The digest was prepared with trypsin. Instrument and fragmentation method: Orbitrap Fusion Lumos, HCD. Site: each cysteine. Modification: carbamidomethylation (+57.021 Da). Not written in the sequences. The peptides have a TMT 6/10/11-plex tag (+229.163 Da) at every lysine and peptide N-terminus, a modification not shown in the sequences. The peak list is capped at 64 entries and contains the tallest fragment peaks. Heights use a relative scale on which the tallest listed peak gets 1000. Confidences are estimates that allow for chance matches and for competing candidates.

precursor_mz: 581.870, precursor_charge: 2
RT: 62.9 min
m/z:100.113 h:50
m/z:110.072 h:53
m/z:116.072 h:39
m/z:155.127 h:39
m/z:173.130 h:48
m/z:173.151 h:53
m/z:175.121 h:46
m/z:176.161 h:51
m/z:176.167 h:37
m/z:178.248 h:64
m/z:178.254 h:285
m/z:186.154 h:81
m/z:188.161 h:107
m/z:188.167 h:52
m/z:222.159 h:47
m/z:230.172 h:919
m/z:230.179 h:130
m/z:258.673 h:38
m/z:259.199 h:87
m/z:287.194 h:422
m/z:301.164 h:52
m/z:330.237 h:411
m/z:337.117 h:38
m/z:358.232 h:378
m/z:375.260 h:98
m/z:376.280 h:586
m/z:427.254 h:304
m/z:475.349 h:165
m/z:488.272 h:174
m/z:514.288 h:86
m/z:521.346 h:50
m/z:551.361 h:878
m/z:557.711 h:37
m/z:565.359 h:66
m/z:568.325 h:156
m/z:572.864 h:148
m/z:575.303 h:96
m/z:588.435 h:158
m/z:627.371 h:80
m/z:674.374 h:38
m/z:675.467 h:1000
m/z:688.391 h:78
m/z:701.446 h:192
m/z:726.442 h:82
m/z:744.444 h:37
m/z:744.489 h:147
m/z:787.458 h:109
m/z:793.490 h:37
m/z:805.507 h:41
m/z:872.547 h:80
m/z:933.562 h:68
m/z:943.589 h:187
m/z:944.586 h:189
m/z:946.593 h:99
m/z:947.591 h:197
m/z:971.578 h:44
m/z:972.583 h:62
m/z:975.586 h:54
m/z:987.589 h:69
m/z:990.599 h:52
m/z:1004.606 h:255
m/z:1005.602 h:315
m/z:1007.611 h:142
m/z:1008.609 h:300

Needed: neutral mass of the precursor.
Result 1161.725 Da; calc: (m/z − 1.00728) × 2.

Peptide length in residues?
Length: 7 residues.

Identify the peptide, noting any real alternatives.
GSNSLVK
Match probability: 0.95

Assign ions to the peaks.
230.172: intact tag, 259.199: a1, 287.194: b1, 376.280: y1, 475.349: y2, 488.272: b3, 572.864: parent-H2O^2, 575.303: b4, 588.435: y3, 675.467: y4, 688.391: b5, 787.458: b6

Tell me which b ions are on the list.
b1, b3, b4, b5 and b6.

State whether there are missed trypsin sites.
The peptide contains none.